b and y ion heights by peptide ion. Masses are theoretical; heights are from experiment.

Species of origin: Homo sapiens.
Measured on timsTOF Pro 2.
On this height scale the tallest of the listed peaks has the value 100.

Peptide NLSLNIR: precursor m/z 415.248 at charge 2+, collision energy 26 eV
228.134  25 b2
288.203  17 y2
315.166  100 b3
402.246  72 y3
428.250  23 b4
602.362  94 y5

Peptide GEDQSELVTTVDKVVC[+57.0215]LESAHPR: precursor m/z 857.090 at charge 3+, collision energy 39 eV
272.172  44 y2
284.154  73 y5++
302.098  67 b3
409.231  11 y3
430.157  44 b4
480.268  56 y4
485.232  56 y8++
517.189  24 b5
534.766  56 y9++
567.300  40 y5
584.301  37 y10++
646.231  28 b6
648.348  40 y11++
696.342  57 y6
701.838  46 b13++
705.862  53 y12++
755.396  45 y13++
759.316  71 b7
805.920  48 y14++
809.426  28 y7
856.443  100 y15++
858.384  74 b8
880.922  56 b16++
905.978  60 y16++
959.432  26 b9
962.520  80 y17++
969.457  46 y8
1027.041  69 y18++
1045.502  58 b19++
1060.479  13 b10
1068.526  26 y9
1070.557  74 y19++
1134.586  12 y20++
1167.594  28 y10
1192.100  56 y21++
1274.575  24 b12
1410.716  30 y12
1501.738  35 b14
1509.784  11 y13
1600.807  11 b15

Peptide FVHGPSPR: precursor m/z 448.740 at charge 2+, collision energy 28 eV
359.204  36 y3
384.203  63 b3
456.257  91 y4
513.278  100 y5
650.337  43 y6
749.405  38 y7

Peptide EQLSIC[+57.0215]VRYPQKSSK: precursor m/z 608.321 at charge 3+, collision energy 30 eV
371.193  27 b3
458.225  26 b4
726.885  100 y12++
993.548  24 y8